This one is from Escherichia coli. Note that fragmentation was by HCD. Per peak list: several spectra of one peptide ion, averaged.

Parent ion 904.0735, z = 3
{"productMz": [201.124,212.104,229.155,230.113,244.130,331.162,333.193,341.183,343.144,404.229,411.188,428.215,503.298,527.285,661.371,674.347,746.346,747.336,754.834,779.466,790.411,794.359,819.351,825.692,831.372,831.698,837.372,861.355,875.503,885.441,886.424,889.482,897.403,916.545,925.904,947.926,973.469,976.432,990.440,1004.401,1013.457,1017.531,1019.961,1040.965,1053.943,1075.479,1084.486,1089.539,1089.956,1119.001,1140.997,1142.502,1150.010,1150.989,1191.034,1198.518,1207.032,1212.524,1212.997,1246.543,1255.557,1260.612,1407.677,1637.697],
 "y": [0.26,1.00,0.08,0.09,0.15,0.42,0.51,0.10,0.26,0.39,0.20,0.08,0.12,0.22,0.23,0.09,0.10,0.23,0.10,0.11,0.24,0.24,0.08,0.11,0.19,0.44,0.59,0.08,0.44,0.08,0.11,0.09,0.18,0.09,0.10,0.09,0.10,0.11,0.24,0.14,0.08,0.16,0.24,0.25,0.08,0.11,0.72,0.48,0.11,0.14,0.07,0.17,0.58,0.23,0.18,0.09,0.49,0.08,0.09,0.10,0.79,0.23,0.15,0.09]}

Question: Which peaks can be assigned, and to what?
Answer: 333.19 -> y2+ +WK | 404.23 -> y3+ +A | 503.30 -> y4+ +V | 661.37 -> y6+ +SA | 790.41 -> y7+ +E | 889.48 -> y8+ +V | 1017.53 -> y9+ +Q | 1637.70 -> y12+ +PC[Glutathione]D | 819.35 -> y12++ | 897.40 -> y13++ +R | 990.44 -> y14++ +W | 1040.97 -> y15++ +T | 1084.49 -> y16++ +S | 1150.01 -> y17++ +M | 1207.03 -> y18++ +N | 1255.56 -> y19++ +P | 837.37 -> y19+++ | 201.12 -> b2+ +VT | 1075.48 -> y16-H2O++ | 1141.00 -> y17-H2O++ | 1198.52 -> y18-NH3++ | 1246.54 -> y19-H2O++ | 212.10 -> internal-PN | 343.14 -> internal-PNM

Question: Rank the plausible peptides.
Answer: VTPNMSTWRPC[Glutathione]DQVESAVAWK (99%)